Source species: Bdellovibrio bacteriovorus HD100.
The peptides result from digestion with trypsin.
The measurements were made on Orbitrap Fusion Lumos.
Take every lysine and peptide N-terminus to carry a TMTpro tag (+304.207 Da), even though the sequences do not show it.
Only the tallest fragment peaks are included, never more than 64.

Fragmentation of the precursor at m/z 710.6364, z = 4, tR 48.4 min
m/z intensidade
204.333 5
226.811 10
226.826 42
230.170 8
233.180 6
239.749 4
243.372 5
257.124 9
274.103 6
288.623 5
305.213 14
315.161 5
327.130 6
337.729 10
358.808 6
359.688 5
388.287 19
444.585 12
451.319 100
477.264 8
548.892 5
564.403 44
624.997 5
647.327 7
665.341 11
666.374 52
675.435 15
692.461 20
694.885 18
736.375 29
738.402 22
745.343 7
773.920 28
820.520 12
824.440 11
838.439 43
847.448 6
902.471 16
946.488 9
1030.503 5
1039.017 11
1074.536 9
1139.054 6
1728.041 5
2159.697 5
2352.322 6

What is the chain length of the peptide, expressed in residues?
A total of 19 residues.

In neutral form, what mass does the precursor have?
Applying (m/z − 1.00728) × 4 yields 2838.516 Da.

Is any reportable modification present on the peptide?
No modification to report.

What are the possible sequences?
GDSTAYKGSAEQSEGAQLK (secure, 99%)

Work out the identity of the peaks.
y1 = 451.319, b7(2+) = 666.374, y2 = 564.403, b11(2+) = 838.439, b5 = 736.375, b10(2+) = 773.920, b9(2+) = 738.402, y3 = 692.461, b8(2+) = 694.885, b12(2+) = 902.471, y3-NH3 = 675.435, cleaved tag = 305.213, y5 = 820.520, b4 = 665.341, b15(2+) = 1039.017, b16(2+) = 1074.536, int. GAQ = 257.124, b2 = 477.264, b4-H2O = 647.327, int. SEG = 274.103, b15-NH3(2+) = 1030.503